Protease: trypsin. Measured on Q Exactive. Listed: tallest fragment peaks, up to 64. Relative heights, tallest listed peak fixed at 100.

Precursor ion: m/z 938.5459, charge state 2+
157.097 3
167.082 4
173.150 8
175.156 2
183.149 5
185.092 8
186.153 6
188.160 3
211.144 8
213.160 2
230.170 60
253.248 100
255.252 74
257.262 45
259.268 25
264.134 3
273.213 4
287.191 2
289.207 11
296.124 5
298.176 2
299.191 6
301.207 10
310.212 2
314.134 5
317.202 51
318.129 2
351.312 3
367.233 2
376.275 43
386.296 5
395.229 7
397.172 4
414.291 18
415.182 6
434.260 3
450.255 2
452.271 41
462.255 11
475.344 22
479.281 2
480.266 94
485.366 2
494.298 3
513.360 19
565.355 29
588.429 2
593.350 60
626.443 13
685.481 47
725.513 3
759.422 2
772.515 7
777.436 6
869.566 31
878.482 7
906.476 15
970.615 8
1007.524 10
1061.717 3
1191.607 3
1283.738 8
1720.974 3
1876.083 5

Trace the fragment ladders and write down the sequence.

The 2+ precursor ion, m/z 938.5459, has neutral mass 1875.077 Da.

y series, C-terminal residue first, counted from water plus a proton (19.018):
y1 376.275: +357.257 = K(+229.16)
y2 475.344: +99.069 = V
y3 588.429: +113.085 = L/I
y4 685.481: +97.052 = P
y5 772.515: +87.034 = S
y6 869.566: +97.051 = P
y7 970.615: +101.049 = T
y 1283.738: +313.123 = a gap, left open
Last y -> MH+ (whole peptide): 592.35 = a gap, left open

b-ion series, N-terminus onward, starting at 1.007 (a proton):
b1 317.202: +316.195 = S with the terminal +229.16
b2 480.266: +163.064 = Y
b3 593.350: +113.084 = L/I
b5 777.436: +184.086 = possibly P + S (order not shown)
b6 906.476: +129.040 = E
b7 1007.524: +101.048 = T
b9 1191.607: +184.083 = possibly P + S (order not shown)

What the steps support is (tmt)-SYL[gap 184.086]ETPSPLVK(tmt); they leave the rest open. L = Leu or Ile.

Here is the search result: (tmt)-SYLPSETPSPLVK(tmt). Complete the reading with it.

- PS: calculated 184.085, observed 184.086
The peptide's calculated mass is 1875.076 Da.

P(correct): 99%
Assigned peaks: 157.097 internal-PS-CO, 167.082 internal-PS-H2O, 183.149 internal-LP-CO, 185.092 internal-PS, 211.144 internal-LP, 213.160 internal-LV, 230.170 cleaved tag, 289.207 a1, 296.124 internal-PSE-H2O, 298.176 internal-LPS, 310.212 internal-PLV, 314.134 internal-PSE, 317.202 b1, 318.129 internal-SET, 376.275 y1, 395.229 internal-PSPL, 415.182 internal-PSET, 452.271 a2, 462.255 b2-H2O, 475.344 y2, 480.266 b2, 494.298 internal-PSPLV, 565.355 a3, 588.429 y3, 593.350 b3, 685.481 y4, 759.422 b5-H2O, 772.515 y5, 777.436 b5, 869.566 y6, 878.482 a6, 906.476 b6, 970.615 y7, 1007.524 b7, 1191.607 b9, 1283.738 y10, 1876.083 prec